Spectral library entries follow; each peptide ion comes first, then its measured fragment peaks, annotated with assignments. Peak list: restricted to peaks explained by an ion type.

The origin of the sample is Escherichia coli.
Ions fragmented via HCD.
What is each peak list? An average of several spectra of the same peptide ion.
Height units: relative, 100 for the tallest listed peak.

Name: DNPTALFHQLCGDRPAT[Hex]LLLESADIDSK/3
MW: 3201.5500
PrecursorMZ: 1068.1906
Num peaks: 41
110.071 42 imm. H
120.081 22 imm. F
129.102 61 y1-H2O
130.086 25 y1-NH3
147.113 45 y1
157.134 11 internal AL-CO
171.113 31 internal PT-CO
181.097 22 internal PT-H2O
185.129 13 internal AL
199.108 24 internal PT
202.082 8 a2
215.140 16 internal LE-CO
216.134 17 y2-H2O
227.175 10 internal LL
230.077 44 b2
234.145 100 y2
242.150 13 internal QL
243.134 12 internal LE
252.135 22 internal PTA-H2O
261.158 9 internal LF
266.125 15 internal HQ
270.145 26 internal PTA
285.134 15 internal FH
327.130 9 b3
331.162 9 y3-H2O
349.172 45 y3
383.230 15 internal PTAL
398.216 10 internal LFH
410.165 29 b4-H2O
413.195 8 internal FHQ
428.178 11 b4
462.257 24 y4
481.204 35 b5-H2O
499.217 16 b5
577.282 16 y5
612.302 16 b6
648.323 11 y6
735.356 15 y7
864.405 9 y8
991.461 14 b17-H2O++
1090.554 9 y10
ID confidence: confident

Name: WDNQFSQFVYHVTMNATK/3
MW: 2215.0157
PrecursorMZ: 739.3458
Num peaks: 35
110.071 12 imm. H
120.080 26 imm. F
129.101 17 y1-H2O
130.085 11 y1-NH3
136.075 20 imm. Y
147.111 19 y1
159.090 100 imm. W
216.097 12 internal SQ
243.107 15 internal NQ
248.159 16 y2
302.112 22 b2
319.195 8 y3
358.135 8 internal DNQ
399.129 9 b3-NH3
416.153 11 b3
433.239 10 y4
451.229 16 y8++
527.186 10 b4-NH3
532.761 9 y9++
564.278 9 y5
582.295 7 y10++
655.828 12 y11++
665.323 39 y6
674.255 5 b5-NH3
711.351 11 y12-NH3++
719.858 7 y12++
763.370 25 y13++
764.387 39 y7
836.906 22 y14++
837.405 25 y14++ isotope
901.446 39 y8
1064.508 42 y9
1163.579 17 y10
1310.640 17 y11
1525.750 7 y13
ID confidence: confident

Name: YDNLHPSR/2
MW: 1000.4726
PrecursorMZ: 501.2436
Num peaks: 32
110.072 33 imm. H
136.076 76 imm. Y
175.119 26 y1
200.140 7 internal NL-CO
228.135 4 internal NL
230.077 5 internal DN
235.119 4 internal HP
248.635 14 y4++
251.103 12 a2
251.150 3 internal LH
262.151 5 y2
279.098 21 b2
305.177 4 y5++
341.193 5 y3-H2O
342.177 6 y3-NH3
353.685 3 y6-NH3++
359.204 100 y3
362.199 9 y6++
365.194 4 internal NLH
393.141 25 b3
411.199 3 y7-NH3++
419.712 12 y7++
478.230 5 a4
480.221 3 internal DNLH
492.730 6 parent-NH3++
496.263 54 y4
506.228 5 b4
609.347 14 y5
615.289 11 a5
643.283 6 b5
723.391 19 y6
838.418 15 y7
ID confidence: confident

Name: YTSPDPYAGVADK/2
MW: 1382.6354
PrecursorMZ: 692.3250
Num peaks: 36
129.102 17 y1-H2O
130.087 7 y1-NH3
136.076 67 imm. Y
147.113 15 y1
157.097 13 internal GV
185.092 24 internal SP
233.128 10 internal PY-CO
237.124 37 a2
244.129 5 y2-H2O
247.108 61 b2-H2O
261.124 8 internal PY
262.140 9 y2
265.118 14 b2
282.109 17 internal SPD-H2O
300.119 21 internal SPD
332.161 7 internal PYA
333.177 14 y3
334.140 27 b3-H2O
389.182 6 internal PYAG
410.714 28 y8++
432.246 4 y4
468.228 4 y9++
488.251 8 internal PYAGV
489.267 21 y5
516.754 16 y10++
551.265 5 y11-H2O++
559.288 5 internal PYAGVA
560.302 23 y6
601.262 3 internal PDPYAG
723.369 10 y7
802.408 3 y8-H2O
820.420 100 y8
935.448 17 y9
1032.501 34 y10
1119.533 20 y11
1220.578 4 y12
ID confidence: confident